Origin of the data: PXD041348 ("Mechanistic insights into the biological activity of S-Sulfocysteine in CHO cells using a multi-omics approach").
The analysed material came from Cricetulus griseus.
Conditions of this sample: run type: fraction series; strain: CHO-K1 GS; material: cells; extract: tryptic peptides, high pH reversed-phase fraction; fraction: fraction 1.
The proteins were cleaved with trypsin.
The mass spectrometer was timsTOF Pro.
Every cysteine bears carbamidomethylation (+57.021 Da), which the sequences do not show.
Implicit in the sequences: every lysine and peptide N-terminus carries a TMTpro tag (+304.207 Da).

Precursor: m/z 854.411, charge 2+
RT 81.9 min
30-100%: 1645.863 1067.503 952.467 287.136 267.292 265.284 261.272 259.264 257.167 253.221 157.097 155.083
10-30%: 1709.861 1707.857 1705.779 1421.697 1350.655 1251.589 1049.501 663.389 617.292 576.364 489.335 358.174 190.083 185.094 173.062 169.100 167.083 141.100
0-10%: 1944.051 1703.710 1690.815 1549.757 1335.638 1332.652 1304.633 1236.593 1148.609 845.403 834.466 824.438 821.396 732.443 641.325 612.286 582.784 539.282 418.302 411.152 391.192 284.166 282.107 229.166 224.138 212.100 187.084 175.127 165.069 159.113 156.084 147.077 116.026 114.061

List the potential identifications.
IASSCEDPSVAPGN 0.99

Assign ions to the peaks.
{"190.083": "y2", "287.136": "y3", "358.174": "y4", "641.325": "y7", "418.302": "b1", "489.335": "b2", "576.364": "b3", "952.467": "b6", "1067.503": "b7", "1251.589": "b9", "1350.655": "b10", "1421.697": "b11", "1049.501": "b7-H2O", "1332.652": "b10-H2O", "845.403": "precursor-H2O(2+)"}

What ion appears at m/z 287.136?
For m/z 287.136, the assignment is y3: the last 3 residues (PGN), charge 1+.

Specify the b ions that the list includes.
b1, b2, b3, b6, b7, b9, b10 and b11.

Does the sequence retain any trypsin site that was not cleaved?
None were missed.